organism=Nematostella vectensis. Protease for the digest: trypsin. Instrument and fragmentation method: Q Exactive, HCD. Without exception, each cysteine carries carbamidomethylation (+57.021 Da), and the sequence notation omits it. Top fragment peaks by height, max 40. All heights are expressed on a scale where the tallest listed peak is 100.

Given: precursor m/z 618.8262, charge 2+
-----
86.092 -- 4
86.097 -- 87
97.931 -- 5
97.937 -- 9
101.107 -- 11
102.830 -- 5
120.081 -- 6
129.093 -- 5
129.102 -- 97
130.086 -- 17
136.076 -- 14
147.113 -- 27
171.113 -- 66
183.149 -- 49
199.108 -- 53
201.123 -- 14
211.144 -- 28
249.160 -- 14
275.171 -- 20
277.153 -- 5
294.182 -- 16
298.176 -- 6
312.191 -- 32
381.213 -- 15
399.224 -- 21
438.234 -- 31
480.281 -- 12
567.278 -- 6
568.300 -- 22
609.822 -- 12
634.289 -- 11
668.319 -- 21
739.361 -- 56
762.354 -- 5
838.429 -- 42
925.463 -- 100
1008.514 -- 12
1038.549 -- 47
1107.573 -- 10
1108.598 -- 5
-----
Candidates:
1. TPLSVATEYGAK, confident, 99%
Elemental formula: C55H89N13O19
Share of listed intensity explained: 90%
Precursor neutral mass: 1235.638 Da
Cleavage: one end was not made by the enzyme
Marked peaks: immonium L/I = 86.10; immonium K = 101.11; y1-H2O = 129.10; y1-NH3 = 130.09; immonium Y = 136.08; y1 = 147.11; a2 = 171.11; internal PL-CO = 183.15; b2 = 199.11; y2-NH3 = 201.12; internal PL = 211.14; y3 = 275.17; b3-H2O = 294.18; internal PLS = 298.18; b3 = 312.19; b4-H2O = 381.21; b4 = 399.22; y4 = 438.23; b5-H2O = 480.28; y5 = 567.28; y11++ = 568.30; parent-H2O++ = 609.82; y6 = 668.32; y7 = 739.36; y8 = 838.43; y9 = 925.46; y10 = 1038.55